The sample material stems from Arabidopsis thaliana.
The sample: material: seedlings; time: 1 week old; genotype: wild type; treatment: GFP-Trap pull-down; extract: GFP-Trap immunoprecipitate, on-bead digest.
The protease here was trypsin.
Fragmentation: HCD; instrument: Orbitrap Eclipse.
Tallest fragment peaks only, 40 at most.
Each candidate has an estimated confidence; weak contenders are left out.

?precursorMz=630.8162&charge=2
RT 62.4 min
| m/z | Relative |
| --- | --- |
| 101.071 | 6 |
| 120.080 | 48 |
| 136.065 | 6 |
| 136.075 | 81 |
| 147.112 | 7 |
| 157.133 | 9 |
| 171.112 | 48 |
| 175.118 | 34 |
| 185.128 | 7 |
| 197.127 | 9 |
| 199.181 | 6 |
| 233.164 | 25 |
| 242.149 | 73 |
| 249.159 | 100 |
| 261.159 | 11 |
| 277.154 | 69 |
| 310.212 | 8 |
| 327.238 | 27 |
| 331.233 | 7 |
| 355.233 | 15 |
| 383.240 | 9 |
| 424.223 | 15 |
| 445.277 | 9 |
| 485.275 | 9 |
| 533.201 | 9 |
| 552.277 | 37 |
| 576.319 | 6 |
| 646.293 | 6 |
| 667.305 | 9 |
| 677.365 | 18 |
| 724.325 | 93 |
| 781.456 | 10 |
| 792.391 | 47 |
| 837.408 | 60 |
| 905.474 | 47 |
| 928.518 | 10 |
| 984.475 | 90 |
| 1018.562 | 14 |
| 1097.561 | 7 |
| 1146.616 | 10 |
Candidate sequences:
#1 YIFETTAYPR, probability 0.90
Modified residues: none
Molecular formula: C60H85N13O17
Backbone bonds with an ion: 4 of 9
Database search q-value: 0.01
Protein: S-adenosyl-L-methionine-dependent methyltransferases superfamily protein (At1g24735, F4IAT4)
Protein positions: 25-34
Protein's organism: Arabidopsis thaliana
Precursor neutral mass: 1259.618 Da
Fragment ions:
  120.080 immonium F
  136.075 immonium Y
  175.118 y1
  233.164 int IF-CO
  249.159 a2
  261.159 int IF
  277.154 b2
  424.223 b3
  837.408 y7
  984.475 y8
  1097.561 y9
Further peaks fit a co-eluting peptide: LGALLDTMNALK (2+), giving y1 147.112, b2 171.112, b3 242.149, y3 331.233, b4 355.233, y4 445.277, y5 576.319, y6 677.365, y7 792.391, y8 905.474, y9 1018.562, y11 1146.616